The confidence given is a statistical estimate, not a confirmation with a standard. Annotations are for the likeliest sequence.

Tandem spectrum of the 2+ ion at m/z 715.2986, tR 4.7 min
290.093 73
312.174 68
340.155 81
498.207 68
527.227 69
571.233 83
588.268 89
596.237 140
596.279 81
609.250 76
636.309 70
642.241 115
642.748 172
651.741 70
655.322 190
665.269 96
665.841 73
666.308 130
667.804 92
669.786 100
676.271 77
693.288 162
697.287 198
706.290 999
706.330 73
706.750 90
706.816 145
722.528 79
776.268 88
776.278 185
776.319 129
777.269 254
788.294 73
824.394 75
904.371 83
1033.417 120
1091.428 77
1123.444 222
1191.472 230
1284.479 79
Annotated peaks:
776.268: y5
904.371: y6
1033.417: y7
1191.472: y9
596.237: y9^2+
340.155: b3
1123.444: b9
642.241: b10^2+
636.309: b6-18
666.308: prec-98^2+
706.290: prec-18^2+
642.748: b10^2+ isotope
What it could be: {"THTGEKPY[Phospho]EC[Carbamidomethyl]K": "very high"}
Modified residues: phosphorylation on Y8 and carbamidomethylation on C10
Calculated monoisotopic mass: 1428.5745 Da
Mass error: +5.7 ppm
Share of listed intensity explained: 46%
Bonds covered: 7 of 10
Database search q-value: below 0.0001
Neutral mass: 1428.583 Da

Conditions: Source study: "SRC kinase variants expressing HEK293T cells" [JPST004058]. In terms of species, the sample is from Homo sapiens. Recorded for this sample: strain: HEK293T; material: cell lysate; extract: TiO2 phosphopeptide enrichment. Digestion was done with trypsin.